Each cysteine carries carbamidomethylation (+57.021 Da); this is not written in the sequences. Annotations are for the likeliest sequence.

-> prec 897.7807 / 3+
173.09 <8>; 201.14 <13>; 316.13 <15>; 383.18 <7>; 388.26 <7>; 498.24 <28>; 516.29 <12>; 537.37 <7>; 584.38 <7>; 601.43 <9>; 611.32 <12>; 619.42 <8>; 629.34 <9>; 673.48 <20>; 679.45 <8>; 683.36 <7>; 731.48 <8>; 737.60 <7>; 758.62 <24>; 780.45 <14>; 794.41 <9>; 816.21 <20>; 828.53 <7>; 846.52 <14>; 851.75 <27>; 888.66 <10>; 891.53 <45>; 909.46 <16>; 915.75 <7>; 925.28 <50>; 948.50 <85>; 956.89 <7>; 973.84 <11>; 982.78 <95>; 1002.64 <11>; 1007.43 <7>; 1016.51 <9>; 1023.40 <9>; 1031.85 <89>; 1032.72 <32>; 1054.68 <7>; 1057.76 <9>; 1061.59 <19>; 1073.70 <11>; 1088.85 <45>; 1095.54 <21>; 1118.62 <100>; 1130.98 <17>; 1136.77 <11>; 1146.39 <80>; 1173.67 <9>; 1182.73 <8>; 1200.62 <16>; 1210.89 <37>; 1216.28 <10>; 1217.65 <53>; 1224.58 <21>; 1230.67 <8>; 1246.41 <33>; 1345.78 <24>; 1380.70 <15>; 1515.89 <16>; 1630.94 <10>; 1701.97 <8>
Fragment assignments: 1118.62 (y11), 982.78 (y19^2), 1031.85 (y20^2), 948.50 (y9), 1146.39 (y22^2), 1217.65 (y12), 925.28 (y18^2), 1088.85 (y21^2), 891.53 (y8), 1210.89 (y23^2), 1246.41 (y24^2), 498.24 (b5-18), 851.75 (y17^2), 758.62 (y15^2), 1345.78 (y13), 816.21 (y16^2 or b16^2), 673.48 (y13^2), 1061.59 (y10), 1200.62 (y12-17), 1515.89 (y15), 201.14 (b2), 611.32 (b6-18), 516.29 (b5), 1630.94 (y16 or b16), 629.34 (b6), 794.41 (y7), 173.09 (a2), 1701.97 (y17), 737.60 (y6), 537.37 (y4), 383.18 (b4-18)
ID: EAAEDLVDFADGLKVGIGPGSICTTR
Match confidence: almost certain
Backbone bonds with an ion: 18 of 25
Observed mass: 2690.320 Da
Order not shown by the fragments: E1-A2, A10-D11, G12-L13, S21-I22, C23-R26

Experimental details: Sample details: run type: fraction series; organism: Candidatus Nanohaloarchaeum antarcticus with Halorubrum lacusprofundi (enrichment co-culture); material: cells (whole cell protein extract); extract: SDS-PAGE gel slice, in-gel trypsin digest; fraction: gel slice 52-95 kDa. Digestion enzyme: trypsin. Source instrument: Orbitrap Fusion Lumos. Fragment tolerance: 0.5 m/z.